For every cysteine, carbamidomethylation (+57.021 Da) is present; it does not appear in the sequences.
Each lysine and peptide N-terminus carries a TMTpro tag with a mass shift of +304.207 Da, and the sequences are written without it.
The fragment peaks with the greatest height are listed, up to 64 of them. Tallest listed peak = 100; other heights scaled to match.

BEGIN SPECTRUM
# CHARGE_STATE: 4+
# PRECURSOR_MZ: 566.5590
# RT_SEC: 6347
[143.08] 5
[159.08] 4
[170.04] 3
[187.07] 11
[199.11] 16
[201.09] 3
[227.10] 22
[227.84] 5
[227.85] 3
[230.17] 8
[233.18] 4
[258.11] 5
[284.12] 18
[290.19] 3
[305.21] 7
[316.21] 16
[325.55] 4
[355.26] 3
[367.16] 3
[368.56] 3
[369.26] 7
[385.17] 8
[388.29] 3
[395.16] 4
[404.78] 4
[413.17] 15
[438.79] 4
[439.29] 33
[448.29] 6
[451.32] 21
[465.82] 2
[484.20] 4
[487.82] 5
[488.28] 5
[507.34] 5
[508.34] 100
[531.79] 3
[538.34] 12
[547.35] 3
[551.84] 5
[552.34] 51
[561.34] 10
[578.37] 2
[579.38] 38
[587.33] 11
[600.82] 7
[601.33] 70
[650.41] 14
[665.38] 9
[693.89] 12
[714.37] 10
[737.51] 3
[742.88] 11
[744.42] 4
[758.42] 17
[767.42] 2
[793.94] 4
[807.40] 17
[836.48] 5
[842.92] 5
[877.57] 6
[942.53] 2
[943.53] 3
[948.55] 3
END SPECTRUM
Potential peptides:
* KAS(+79.97)PEPEGEAAGK 0.99
Formula: C77[13C]21H163N18[15N]6O33P
Theoretical neutral mass: 2262.2079 Da
Share of listed intensity explained: 79%
Backbone bonds with an ion: 10 of 12
Protein match: Interferon regulatory factor 2-binding protein 1 (IRF2BP1, Q8IU81)
Precursor neutral mass: 2262.207 Da
Order taken from the database: P4-E5, P6-E7
Labelled peaks: internal-AA (143.08), internal-EG-28 (159.08), internal-EG (187.07), internal-PE-28 (199.11), internal-EA (201.09), internal-PE (227.10), internal-GEA (258.11), internal-PEG (284.12), y3(2+) (290.19), whole tag (305.21), b1(2+) (369.26), b2(2+) (404.78), internal-EPEG (413.17), b3-98(2+) (439.29), y1 (451.32), internal-PEGEA (484.20), b4-98(2+) (487.82), b3(2+) (488.28), y2 (508.34), y8(2+) (531.79), b5-98(2+) (552.34), y3 (579.38), b5(2+) (601.33), y4 (650.41), b7-98(2+) (665.38), b8-98(2+) (693.89), b7(2+) (714.37), b1 (737.51), b8(2+) (742.88), b9-98(2+) (758.42), b10-98(2+) (793.94), b9(2+) (807.40), y6 (836.48), b10(2+) (842.92), b3-98 (877.57)

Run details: Taxon: Homo sapiens. Experimental condition: method: TMTpro 18-plex, Orbitrap HCD MS2. Proteins were cut into peptides with trypsin. Acquired with HCD fragmentation.